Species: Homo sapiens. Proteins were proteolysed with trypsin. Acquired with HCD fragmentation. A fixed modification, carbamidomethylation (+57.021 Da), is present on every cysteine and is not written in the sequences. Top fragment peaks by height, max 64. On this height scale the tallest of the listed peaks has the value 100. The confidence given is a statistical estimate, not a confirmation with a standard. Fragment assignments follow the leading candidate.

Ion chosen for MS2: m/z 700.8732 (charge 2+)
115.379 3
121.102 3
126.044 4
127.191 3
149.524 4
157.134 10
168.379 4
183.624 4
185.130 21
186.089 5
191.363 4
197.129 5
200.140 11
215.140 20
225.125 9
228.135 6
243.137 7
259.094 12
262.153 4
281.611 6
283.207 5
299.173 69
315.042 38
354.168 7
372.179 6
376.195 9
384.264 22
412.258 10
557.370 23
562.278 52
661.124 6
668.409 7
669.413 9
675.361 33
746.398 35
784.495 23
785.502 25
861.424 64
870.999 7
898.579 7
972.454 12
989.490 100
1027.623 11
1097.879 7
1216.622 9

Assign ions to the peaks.
262.153 = y2, 376.195 = y3, 562.278 = y4, 675.361 = y5, 746.398 = y6, 861.424 = y7, 989.490 = y8, 1216.622 = y10, 185.130 = b2, 299.173 = b3, 412.258 = b4, 972.454 = y8-NH3, 157.134 = a2, 384.264 = a4, 186.089 = internal-AN, 200.140 = internal-NI-CO, 228.135 = internal-NI

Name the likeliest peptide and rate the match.
#1 IANIQDAIWNSR: 99%

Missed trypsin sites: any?
None present.